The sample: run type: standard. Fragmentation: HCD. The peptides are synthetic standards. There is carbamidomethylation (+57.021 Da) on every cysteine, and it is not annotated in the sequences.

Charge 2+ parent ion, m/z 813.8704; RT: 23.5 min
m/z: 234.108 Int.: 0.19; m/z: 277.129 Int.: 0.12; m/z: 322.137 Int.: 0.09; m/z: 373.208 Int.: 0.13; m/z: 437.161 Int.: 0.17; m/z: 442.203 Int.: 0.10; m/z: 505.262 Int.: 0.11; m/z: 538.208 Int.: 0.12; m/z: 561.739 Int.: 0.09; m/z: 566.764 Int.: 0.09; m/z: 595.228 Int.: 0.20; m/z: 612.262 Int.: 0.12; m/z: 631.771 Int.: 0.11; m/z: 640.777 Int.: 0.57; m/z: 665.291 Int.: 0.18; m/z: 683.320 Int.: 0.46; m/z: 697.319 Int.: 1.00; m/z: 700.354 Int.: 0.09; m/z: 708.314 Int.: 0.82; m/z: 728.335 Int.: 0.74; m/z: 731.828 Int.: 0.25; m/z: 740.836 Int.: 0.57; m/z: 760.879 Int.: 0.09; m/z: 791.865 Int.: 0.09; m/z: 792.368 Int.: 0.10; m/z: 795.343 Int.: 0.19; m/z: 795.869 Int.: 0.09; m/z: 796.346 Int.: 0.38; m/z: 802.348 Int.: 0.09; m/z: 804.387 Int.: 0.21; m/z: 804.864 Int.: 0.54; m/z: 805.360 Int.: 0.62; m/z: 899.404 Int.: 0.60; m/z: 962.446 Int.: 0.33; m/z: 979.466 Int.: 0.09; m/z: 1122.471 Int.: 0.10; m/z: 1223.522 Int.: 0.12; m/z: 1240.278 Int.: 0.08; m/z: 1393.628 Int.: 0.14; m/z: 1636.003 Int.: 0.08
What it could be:
1. ARSYSYPHCTGISQ - firm
Elemental formula: C69H103N21O23S; Precursor mass error: +0.4 ppm; Explained intensity: 63%; Backbone bonds with an ion: 8 of 13; Neutral mass: 1625.726 Da; Stretches of unproven order: A1-Y6
Explained peaks:
697.319: b12++
728.335: b6
805.360: prec-NH3++
899.404: y8
640.777: b11++
740.836: b13++
804.864: prec-H2O++
962.446: b8
731.828: b13-H2O++
234.108: y2
665.291: y6
1393.628: b12
1223.522: b10
612.262: b10++
505.262: y5
631.771: b11-H2O++
1122.471: b9
802.348: y7
561.739: b9++